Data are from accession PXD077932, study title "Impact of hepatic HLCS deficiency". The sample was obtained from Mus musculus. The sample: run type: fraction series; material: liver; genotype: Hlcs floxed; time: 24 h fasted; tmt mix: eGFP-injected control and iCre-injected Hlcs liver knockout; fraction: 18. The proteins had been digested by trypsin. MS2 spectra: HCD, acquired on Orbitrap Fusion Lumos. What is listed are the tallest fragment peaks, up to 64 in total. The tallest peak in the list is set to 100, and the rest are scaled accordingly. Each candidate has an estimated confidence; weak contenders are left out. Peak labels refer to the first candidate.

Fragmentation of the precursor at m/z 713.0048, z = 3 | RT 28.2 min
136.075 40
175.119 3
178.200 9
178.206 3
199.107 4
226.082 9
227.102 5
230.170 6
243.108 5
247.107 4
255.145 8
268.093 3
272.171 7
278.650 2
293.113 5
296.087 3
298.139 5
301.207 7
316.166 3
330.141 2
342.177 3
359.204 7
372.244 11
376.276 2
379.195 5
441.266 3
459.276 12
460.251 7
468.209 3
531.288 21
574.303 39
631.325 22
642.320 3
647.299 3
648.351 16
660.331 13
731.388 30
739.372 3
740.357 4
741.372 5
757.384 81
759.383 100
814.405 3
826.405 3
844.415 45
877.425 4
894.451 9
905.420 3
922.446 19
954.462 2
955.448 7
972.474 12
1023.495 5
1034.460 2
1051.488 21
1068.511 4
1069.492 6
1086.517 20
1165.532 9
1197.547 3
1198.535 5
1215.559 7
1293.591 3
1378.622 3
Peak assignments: y1 at 175.12 | y2 at 272.17 | y3 at 359.20 | y4 at 460.25 | y5 at 531.29 | y6 at 660.33 | y7 at 757.38 | y7 2+ at 379.20 | y8 at 844.42 | y9 at 972.47 | y10 at 1086.52 | y11 at 1215.56 | y12 at 1378.62 | b1 at 301.21 | b2 at 372.24 | b3 at 459.28 | b4 at 574.30 | b5 at 631.33 | b6 at 759.38 | b7 at 922.45 | b8 at 1051.49 | b9 at 1165.53 | b10 at 1293.59 | y2-NH3 at 255.15 | y3-NH3 at 342.18 | y6-H2O at 642.32 | y7-H2O at 739.37 | y7-NH3 at 740.36 | y8-H2O at 826.41 | y9-H2O at 954.46 | y9-NH3 at 955.45 | y10-H2O at 1068.51 | y10-NH3 at 1069.49 | y11-H2O at 1197.55 | y11-NH3 at 1198.54 | b3-H2O at 441.27 | b6-H2O at 741.37 | b7-NH3 at 905.42 | b8-NH3 at 1034.46 | a6 at 731.39 | a7 at 894.45 | a8 at 1023.50 | internal PE-CO at 199.11 | internal PE at 227.10 | internal NQ at 243.11 | internal YE at 293.11 | internal PEA at 298.14 | internal NQS at 330.14 | imm(Y) at 136.08 | cleaved tag at 230.17
Best match: [+229.1629]-AASDGQYENQSPEATSPR
Confidence in the match: 0.99
Calculated monoisotopic mass: 2135.9922 Da | Matched intensity: 91% | Cleavages seen: 17 of 17 | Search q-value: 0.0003 | From protein: Tensin-1 (Tns1, E9Q0S6) | Position in protein: 1052-1069 | Species: Mus musculus